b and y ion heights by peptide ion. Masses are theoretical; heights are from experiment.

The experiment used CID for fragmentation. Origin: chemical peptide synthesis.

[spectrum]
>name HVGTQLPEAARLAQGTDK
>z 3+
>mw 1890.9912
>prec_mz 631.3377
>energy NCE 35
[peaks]
182.10; 1 <y3^2+>
237.13; 10 <b2>
262.13; 1 <b5^2+>
262.14; 1 <y2>
294.16; 2 <b3>
310.16; 1 <y6^2+>
318.68; 1 <b6^2+>
363.19; 1 <y3>
367.20; 1 <b7^2+>
395.20; 2 <b4>
420.21; 2 <y4>
467.24; 1 <b9^2+>
480.27; 2 <y9^2+>
515.79; 4 <y10^2+>
523.26; 3 <b5>
548.27; 2 <y5>
580.31; 5 <y11^2+>
580.81; 3 <b11^2+>
628.83; 1 <y12^2+>
636.35; 1 <b6>
637.35; 1 <b12^2+>
672.87; 1 <b13^2+>
685.38; 3 <y13^2+>
732.39; 3 <y7>
736.90; 4 <b14^2+>
765.41; 5 <b15^2+>
799.93; 5 <y15^2+>
828.44; 100 <y16^2+>
862.44; 4 <b8>
873.45; 11 <b17^2+>
888.49; 2 <y8>
933.48; 1 <b9>
959.53; 1 <y9>
1004.52; 1 <b10>
1030.56; 1 <y10>
1159.61; 1 <y11>
1256.66; 2 <y12>
1344.74; 1 <b13>
1369.74; 1 <y13>

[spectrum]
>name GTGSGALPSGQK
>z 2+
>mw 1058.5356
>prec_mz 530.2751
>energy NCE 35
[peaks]
159.08; 1 <b2>
216.10; 1 <b3>
275.17; 1 <y2>
303.13; 5 <b4>
315.18; 1 <y6^2+>
332.19; 2 <y3>
360.15; 2 <b5>
379.21; 1 <y8^2+>
419.22; 2 <y4>
422.73; 1 <y9^2+>
431.19; 4 <b6>
451.24; 17 <y10^2+>
501.76; 2 <y11^2+>
516.28; 100 <y5>
544.27; 11 <b7>
629.36; 27 <y6>
641.33; 1 <b8>
700.40; 12 <y7>
728.36; 2 <b9>
757.42; 21 <y8>
785.38; 1 <b10>
844.45; 4 <y9>
901.47; 7 <y10>
913.44; 3 <b11>

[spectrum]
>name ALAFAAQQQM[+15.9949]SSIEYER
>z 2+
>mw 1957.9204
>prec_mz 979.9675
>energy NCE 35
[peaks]
304.16; 11 <y2>
403.23; 5 <b4>
467.22; 57 <y3>
474.27; 16 <b5>
545.31; 20 <b6>
596.27; 100 <y4>
643.79; 1 <y10^2+>
673.37; 18 <b7>
707.82; 4 <y11^2+>
709.35; 25 <y5>
743.34; 5 <y12^2+>
778.85; 12 <y13^2+>
796.38; 30 <y6>
801.43; 30 <b8>
852.39; 38 <y14^2+>
883.42; 54 <y7>
887.91; 26 <y15^2+>
929.48; 26 <b9>
944.45; 2 <y16^2+>
1030.45; 42 <y8>
1076.52; 30 <b10>
1158.51; 59 <y9>
1163.55; 18 <b11>
1250.58; 12 <b12>
1286.57; 62 <y10>
1363.67; 38 <b13>
1414.63; 46 <y11>
1485.66; 42 <y12>
1492.71; 44 <b14>
1556.70; 17 <y13>
1655.77; 14 <b15>
1703.77; 2 <y14>
1774.81; 1 <y15>
1784.82; 11 <b16>